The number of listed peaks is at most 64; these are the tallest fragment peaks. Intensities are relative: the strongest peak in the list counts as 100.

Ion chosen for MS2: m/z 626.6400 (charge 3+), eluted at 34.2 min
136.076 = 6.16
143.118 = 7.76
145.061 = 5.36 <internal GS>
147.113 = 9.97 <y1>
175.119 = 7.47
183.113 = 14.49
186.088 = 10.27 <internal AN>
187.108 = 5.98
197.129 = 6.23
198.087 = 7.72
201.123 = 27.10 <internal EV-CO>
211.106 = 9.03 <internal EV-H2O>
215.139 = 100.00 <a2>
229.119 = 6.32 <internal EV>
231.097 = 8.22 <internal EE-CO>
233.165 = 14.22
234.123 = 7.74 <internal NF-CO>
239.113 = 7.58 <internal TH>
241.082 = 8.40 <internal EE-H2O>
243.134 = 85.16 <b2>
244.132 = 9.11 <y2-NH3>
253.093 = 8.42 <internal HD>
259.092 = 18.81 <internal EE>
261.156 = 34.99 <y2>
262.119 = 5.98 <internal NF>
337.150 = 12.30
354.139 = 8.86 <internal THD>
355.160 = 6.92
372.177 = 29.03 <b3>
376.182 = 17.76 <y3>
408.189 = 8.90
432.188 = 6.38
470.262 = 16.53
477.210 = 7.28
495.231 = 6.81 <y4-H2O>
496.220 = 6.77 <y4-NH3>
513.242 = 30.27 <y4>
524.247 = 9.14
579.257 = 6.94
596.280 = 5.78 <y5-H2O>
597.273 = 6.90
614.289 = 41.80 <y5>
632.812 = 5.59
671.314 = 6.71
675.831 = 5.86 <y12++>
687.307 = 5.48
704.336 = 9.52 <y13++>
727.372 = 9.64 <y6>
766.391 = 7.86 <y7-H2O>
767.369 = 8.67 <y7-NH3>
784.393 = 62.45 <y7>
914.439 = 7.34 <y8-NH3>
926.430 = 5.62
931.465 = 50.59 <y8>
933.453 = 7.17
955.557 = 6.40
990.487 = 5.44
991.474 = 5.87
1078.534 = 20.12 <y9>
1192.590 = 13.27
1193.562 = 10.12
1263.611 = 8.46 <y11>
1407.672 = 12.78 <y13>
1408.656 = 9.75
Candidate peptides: {"IEEVGSANFFGITHDNK": "99%"}
Modified residues: none
Molecular formula: C83H124N22O28
Monoisotopic mass: 1876.8955 Da
Cleavages seen: 14 of 16

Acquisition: The digestion used trypsin. The instrument in this experiment was Q Exactive.